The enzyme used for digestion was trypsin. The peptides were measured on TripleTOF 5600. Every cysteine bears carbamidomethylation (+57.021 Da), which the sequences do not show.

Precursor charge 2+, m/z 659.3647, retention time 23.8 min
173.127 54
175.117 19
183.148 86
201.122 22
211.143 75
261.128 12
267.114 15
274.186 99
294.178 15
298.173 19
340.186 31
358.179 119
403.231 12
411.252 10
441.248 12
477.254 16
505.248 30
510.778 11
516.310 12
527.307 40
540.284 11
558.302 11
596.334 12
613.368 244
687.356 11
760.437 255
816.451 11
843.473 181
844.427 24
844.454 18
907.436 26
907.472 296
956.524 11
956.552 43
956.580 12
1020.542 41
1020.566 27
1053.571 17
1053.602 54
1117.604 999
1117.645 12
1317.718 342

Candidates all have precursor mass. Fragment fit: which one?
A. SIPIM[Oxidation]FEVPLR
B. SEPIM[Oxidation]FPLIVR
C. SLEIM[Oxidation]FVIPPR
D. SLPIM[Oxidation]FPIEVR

D, that is, SLPIM[Oxidation]FPIEVR. For the b and y ions, the match counts are 11 for A, 2 for B, 3 for C and 14 for D.

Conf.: firm
Marked peaks: 175.117 (y1) | 274.186 (y2) | 403.231 (y3) | 516.310 (y4) | 613.368 (y5) | 760.437 (y6) | 907.472 (y7) | 1020.566 (y8) | 510.778 (y8^2+) | 1117.604 (y9) | 201.122 (b2) | 298.173 (b3) | 411.252 (b4) | 558.302 (b5) | 596.334 (y5-NH3) | 843.473 (y7-CH4SO) | 956.552 (y8-CH4SO) | 1053.602 (y9-CH4SO) | 540.284 (b5-H2O) | 687.356 (b6-H2O) | 173.127 (a2) | 1317.718 (parent) | 183.148 (internal-LP-CO) | 211.143 (internal-LP) | 261.128 (internal-IM[Oxidation]) | 340.186 (internal-PIE) | 358.179 (internal-PIM[Oxidation]) | 505.248 (internal-PIM[Oxidation]F)